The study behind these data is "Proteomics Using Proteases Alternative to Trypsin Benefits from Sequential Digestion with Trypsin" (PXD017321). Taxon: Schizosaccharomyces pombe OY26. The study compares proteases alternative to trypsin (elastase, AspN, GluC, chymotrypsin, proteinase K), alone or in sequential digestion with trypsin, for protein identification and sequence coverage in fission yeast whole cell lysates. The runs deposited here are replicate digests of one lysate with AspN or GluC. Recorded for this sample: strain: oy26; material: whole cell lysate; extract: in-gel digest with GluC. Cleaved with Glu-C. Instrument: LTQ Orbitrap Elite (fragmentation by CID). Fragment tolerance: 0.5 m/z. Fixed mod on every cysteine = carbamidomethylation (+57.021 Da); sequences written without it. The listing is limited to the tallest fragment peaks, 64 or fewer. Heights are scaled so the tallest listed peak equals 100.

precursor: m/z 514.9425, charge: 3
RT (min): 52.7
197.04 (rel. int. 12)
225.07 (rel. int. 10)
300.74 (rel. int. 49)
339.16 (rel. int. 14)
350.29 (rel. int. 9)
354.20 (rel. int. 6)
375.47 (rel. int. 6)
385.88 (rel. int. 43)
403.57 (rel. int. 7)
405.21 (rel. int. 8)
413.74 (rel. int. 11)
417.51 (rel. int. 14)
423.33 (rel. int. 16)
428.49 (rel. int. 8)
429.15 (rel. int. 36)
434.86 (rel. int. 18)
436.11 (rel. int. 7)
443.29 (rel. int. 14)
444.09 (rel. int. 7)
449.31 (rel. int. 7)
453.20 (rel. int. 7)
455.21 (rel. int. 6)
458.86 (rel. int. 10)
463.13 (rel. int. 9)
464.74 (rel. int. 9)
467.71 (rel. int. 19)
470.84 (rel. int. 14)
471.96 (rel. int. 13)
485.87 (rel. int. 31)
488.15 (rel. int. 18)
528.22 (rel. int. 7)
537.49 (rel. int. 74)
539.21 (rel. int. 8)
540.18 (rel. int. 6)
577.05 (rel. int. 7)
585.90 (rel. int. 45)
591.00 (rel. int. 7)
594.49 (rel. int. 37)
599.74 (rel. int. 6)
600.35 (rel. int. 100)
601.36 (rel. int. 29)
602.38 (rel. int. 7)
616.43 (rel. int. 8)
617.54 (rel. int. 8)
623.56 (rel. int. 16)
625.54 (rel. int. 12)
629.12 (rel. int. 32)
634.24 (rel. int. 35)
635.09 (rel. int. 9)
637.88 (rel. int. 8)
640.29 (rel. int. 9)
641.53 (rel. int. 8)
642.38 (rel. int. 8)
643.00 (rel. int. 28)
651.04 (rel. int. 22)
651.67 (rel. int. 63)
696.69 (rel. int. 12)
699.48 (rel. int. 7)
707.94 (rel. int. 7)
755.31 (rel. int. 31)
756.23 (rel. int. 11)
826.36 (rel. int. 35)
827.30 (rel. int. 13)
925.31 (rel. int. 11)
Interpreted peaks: b2-NH3 = 225.07, y5(2+) = 300.74, b3-NH3 = 339.16, y6(2+) = 350.29, y7(2+) = 385.88, b8-H2O(2+) = 413.74, y8(2+) = 443.29, b4-NH3 = 453.20, b13(3+) = 470.84, y10(2+) = 537.49, b5-H2O = 539.21, y11(2+) = 594.49, y5 = 600.35, y5 M+1 = 601.36, y12(2+) = 651.67, y6 = 699.48, y13(2+) = 707.94
Possible peptides: {"QLNNSTDAVPKKLD": "99%"}
Modifications: none | Molecular formula: C65H111N19O24 | Calculated monoisotopic mass: 1541.8049 Da | Precursor mass error: +0.5 ppm | Backbone bonds with an ion: 9 of 13 | Protein's organism: Schizosaccharomyces pombe